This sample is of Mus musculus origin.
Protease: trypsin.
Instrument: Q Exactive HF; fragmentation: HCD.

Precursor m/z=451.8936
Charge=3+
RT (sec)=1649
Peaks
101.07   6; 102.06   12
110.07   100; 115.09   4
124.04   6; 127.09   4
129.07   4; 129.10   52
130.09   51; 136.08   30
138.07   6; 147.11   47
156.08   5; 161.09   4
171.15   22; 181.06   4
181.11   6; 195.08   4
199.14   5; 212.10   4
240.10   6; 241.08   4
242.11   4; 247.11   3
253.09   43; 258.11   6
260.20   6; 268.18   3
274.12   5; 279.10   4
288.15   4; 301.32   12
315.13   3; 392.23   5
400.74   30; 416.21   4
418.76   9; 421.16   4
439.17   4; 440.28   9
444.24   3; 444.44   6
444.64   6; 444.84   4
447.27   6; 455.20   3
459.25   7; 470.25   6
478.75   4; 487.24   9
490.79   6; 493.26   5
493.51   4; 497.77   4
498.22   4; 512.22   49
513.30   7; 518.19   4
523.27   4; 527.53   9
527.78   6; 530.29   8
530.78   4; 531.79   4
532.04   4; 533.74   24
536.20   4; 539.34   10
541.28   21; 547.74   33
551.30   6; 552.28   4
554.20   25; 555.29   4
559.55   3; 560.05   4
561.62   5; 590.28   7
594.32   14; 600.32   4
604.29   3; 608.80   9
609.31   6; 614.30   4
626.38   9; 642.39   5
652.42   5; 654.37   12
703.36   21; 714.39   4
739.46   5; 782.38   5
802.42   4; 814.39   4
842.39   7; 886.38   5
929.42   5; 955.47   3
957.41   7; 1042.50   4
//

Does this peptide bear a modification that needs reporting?
No, none to report.

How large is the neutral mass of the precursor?
It is 1352.659 Da, since (m/z − 1.00728) × 3 gives that value.

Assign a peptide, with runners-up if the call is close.
HDWDQRANALK (prob. 0.99)

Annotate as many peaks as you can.
101.07 → imm Q
110.07 → imm H
129.10 → y1-18
130.09 → y1-17
147.11 → y1
253.09 → b2
260.20 → y2
392.23 → y7-17^2+
400.74 → y7^2+
421.16 → b3-18
439.17 → b3
455.20 → b7^2+
470.25 → internal QRAN
512.22 → b8^2+
547.74 → b9^2+
551.30 → y9^2+
554.20 → b4
604.29 → b10^2+

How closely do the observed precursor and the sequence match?
The m/z calculates to 451.8935, so the error is +0.3 ppm.

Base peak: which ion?
Ion imm H is the peak at m/z 110.07: the immonium ion of histidine.

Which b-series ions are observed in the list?
b2, b3, b4, b7, b8, b9 and b10.